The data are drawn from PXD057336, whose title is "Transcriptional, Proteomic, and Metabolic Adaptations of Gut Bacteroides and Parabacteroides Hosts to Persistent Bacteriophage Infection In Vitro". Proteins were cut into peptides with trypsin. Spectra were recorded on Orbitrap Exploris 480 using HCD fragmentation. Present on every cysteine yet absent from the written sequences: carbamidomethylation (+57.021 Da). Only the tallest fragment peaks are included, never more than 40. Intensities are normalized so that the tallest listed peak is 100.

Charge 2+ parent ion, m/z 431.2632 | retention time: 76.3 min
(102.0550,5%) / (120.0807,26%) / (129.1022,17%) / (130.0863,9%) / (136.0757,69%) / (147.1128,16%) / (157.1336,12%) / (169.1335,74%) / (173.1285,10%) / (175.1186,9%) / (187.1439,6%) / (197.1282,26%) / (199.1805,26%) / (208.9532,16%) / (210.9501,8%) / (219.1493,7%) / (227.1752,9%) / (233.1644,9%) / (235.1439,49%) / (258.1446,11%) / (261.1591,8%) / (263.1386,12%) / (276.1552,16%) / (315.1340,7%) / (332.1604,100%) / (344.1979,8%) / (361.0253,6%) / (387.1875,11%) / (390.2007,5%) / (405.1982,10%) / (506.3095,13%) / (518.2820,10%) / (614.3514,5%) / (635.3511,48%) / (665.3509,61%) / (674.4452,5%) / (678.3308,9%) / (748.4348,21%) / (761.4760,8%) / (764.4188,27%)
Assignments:
  102.0550 imm(E)
  120.0807 imm(F)
  175.1186 y1
  199.1805 a2
  227.1752 b2
  506.3095 y4
  635.3511 y5
  748.4348 y6
Best hit: ILEAFLR (prob. 0.98)
Modified residues: none | Elemental formula: C41H68N10O10 | Calculated monoisotopic mass: 860.5120 Da | Precursor error: -0.2 ppm | Share of listed intensity explained: 20% | Bond coverage: 4 of 6 | Measured neutral mass: 860.512 Da